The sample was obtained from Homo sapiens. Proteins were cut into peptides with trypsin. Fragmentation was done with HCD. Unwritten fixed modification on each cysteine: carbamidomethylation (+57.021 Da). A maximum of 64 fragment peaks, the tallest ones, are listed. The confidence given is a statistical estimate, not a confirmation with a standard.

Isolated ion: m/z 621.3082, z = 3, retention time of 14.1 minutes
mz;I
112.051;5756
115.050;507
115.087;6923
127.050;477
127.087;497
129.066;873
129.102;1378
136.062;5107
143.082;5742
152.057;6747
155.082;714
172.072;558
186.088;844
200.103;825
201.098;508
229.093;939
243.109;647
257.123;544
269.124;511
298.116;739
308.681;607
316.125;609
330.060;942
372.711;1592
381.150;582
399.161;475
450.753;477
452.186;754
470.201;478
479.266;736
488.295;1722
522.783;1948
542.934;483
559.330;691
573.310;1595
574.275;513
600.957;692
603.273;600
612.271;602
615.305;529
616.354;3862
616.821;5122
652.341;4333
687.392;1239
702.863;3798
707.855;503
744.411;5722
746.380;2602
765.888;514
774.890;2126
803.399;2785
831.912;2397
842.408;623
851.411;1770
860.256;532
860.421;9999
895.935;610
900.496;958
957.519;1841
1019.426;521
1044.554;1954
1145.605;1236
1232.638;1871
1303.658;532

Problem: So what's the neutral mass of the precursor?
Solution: In daltons, 1860.903, from (m/z − 1.00728) × 3.

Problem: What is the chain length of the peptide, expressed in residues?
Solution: Number of residues: 24.

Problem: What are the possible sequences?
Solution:
1. AAGGGGSTASTSGGVGAGAGARGK [99%]

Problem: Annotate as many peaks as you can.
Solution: {"115.05": "GG internal", "115.09": "a2", "129.07": "AG internal", "129.10": "y1-H2O", "143.08": "b2", "172.07": "GGG internal", "186.09": "AGG internal", "200.10": "b3", "229.09": "GGGG internal", "243.11": "AGGG internal", "257.12": "b4", "308.68": "y7²⁺", "372.71": "y9²⁺", "450.75": "y11²⁺", "479.27": "y12²⁺", "488.30": "y5", "522.78": "y13²⁺", "559.33": "y6", "573.31": "y14²⁺", "612.27": "b9-H2O", "615.31": "prec-H2O³⁺", "616.35": "y7", "616.82": "y15²⁺", "652.34": "y16²⁺", "687.39": "y8", "702.86": "y17²⁺", "744.41": "y9", "746.38": "y18²⁺", "765.89": "y19-H2O²⁺", "774.89": "y19²⁺", "803.40": "y20²⁺", "831.91": "y21²⁺", "851.41": "y22-H2O²⁺", "860.42": "y22²⁺", "895.94": "y23²⁺", "900.50": "y11", "957.52": "y12", "1019.43": "b14", "1044.55": "y13", "1145.61": "y14", "1232.64": "y15", "1303.66": "y16"}